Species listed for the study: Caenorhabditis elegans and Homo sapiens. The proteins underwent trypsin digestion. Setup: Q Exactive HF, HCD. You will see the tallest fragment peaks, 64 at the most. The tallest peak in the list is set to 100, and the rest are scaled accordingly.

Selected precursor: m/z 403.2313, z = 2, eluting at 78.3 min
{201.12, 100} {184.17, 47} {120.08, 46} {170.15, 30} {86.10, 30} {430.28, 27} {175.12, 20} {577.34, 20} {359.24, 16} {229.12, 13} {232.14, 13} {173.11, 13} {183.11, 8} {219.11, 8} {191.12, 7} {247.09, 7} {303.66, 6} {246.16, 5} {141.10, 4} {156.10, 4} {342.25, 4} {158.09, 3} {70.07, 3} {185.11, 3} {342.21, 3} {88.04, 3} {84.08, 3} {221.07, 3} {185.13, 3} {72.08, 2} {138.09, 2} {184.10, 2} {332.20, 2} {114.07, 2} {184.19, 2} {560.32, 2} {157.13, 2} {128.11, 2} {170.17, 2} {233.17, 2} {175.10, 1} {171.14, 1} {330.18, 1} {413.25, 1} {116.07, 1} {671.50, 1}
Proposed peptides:
#1 DLFALAR, confident, 99%
Molecular formula: C37H60N10O10
Precursor mass error: -1.7 ppm
Share of listed intensity explained: 64%
Cleavages seen: 5 of 6
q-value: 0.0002
Neutral mass: 804.448 Da
Stretches of unproven order: D1-L2
Labelled peaks: 175.12 [y1], 246.16 [y2], 359.24 [y3], 430.28 [y4], 577.34 [y5], 229.12 [b2], 158.09 [y1-NH3], 342.21 [y3-NH3], 413.25 [y4-NH3], 88.04 [a1], 201.12 [a2], 157.13 [AL-CO internal], 185.13 [AL internal], 191.12 [FA-CO internal], 219.11 [FA internal], 332.20 [LFA internal], 86.10 [immonium L/I], 120.08 [immonium F]